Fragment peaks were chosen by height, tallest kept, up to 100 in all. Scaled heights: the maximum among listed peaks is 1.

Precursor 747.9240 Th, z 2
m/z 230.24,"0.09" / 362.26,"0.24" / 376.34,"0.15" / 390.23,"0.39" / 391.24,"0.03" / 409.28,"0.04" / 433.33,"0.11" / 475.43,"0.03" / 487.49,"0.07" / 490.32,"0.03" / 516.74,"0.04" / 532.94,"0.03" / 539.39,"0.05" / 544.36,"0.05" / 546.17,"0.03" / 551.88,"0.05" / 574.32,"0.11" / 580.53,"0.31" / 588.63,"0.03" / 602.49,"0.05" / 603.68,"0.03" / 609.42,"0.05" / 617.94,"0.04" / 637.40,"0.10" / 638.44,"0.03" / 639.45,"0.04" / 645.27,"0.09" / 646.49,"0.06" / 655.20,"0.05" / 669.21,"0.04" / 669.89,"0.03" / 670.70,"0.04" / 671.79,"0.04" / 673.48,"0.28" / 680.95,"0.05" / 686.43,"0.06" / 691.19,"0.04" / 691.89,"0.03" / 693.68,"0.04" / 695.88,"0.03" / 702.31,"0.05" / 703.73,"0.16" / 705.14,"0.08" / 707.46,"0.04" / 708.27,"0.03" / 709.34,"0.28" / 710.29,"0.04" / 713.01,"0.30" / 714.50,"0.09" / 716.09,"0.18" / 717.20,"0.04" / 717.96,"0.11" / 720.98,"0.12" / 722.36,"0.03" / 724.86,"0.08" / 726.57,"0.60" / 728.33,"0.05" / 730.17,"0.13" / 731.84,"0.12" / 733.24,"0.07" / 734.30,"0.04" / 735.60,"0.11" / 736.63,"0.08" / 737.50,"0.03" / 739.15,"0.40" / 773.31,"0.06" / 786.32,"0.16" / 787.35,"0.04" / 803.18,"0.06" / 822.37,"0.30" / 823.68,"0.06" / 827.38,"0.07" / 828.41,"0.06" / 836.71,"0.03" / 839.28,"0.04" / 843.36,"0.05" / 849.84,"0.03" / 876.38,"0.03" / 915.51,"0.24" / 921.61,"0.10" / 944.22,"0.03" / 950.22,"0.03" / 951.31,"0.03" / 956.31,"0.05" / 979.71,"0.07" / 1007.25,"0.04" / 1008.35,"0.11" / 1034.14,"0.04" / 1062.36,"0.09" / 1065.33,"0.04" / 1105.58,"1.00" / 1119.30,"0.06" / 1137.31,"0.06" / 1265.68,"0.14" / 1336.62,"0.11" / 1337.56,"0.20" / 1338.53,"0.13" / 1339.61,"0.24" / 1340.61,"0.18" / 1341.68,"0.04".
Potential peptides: {"(+229.16)-C(+57.02)PSVIEFGK(+229.16)": "99%"}
Elemental formula: C62[13C]8H113N13[15N]2O18S
Intensity explained: 41%
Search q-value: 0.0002
From protein: Histone acetyltransferase KAT6A (KAT6A, Q92794)
Location: 508-516
Stretches of unproven order: P2-S3
Identified fragments: 362.26 (a1), 376.34 (y1), 390.23 (b1), 391.24 (b1 13C), 433.33 (y2), 574.32 (b3), 580.53 (y3), 673.48 (b4), 709.34 (y4), 710.29 (y4 13C), 739.15 (prec-H2O^2), 786.32 (b5), 787.35 (b5 13C), 822.37 (y5), 915.51 (b6), 921.61 (y6), 1062.36 (b7), 1105.58 (y8)

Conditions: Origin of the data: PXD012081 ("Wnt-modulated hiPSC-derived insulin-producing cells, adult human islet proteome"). The sample was prepared from Homo sapiens. The sample: run type: fraction series; material: hiPSC-derived pancreatic endocrine cells and adult pancreatic islets (mixed in TMT pool); extract: basic pH reversed-phase peptide fraction. Proteolytic enzyme: trypsin. Peptides were fragmented with CID and the spectra were recorded on Orbitrap Fusion. Expect fragment mass errors of up to 0.5 m/z.